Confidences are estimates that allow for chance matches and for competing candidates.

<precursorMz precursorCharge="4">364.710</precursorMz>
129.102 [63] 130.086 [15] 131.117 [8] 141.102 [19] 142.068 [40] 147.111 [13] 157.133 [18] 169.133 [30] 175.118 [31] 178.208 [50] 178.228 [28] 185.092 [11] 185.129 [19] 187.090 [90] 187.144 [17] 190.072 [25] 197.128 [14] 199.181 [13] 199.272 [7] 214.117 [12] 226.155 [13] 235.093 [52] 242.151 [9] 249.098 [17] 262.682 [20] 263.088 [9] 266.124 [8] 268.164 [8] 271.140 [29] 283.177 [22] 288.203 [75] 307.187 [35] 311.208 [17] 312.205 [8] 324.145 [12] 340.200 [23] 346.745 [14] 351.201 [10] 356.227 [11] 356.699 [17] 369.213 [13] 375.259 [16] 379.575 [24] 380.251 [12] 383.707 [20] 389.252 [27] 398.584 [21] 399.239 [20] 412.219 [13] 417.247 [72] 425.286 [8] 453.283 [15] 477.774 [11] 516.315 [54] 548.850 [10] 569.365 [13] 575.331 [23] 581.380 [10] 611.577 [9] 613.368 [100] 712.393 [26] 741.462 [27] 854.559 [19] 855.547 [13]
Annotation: 175.118 [y1], 288.203 [y2], 417.247 [y3], 516.315 [y4], 613.368 [y5], 307.187 [y5^2], 741.462 [y6], 548.850 [y8^2], 398.584 [y9^3], 263.088 [b2], 399.239 [y3-18], 235.093 [a2], 453.283 [int. PK[+114.0429]L], 581.380 [int. PK[+114.0429]LK]
Sequence: MMPK[+114.0429]LKPVELR, probability 0.80 / MMPKLK[+114.0429]PVELR, probability 0.15
These differ only in where the modification sits.
Protein match: DNA-dependent protein kinase catalytic subunit (PRKDC, P78527) | Observed mass: 1454.811 Da

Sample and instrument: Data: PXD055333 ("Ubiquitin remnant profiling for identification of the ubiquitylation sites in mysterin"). This one is from Homo sapiens. Experimental condition: strain: HEK293T; material: cells; genotype: mysterin RING finger mutant (H4014N) overexpression; extract: K-ε-GG ubiquitin remnant peptide enrichment. Proteins were proteolysed with trypsin. Mass spectrometer Orbitrap Fusion Lumos, fragmentation HCD.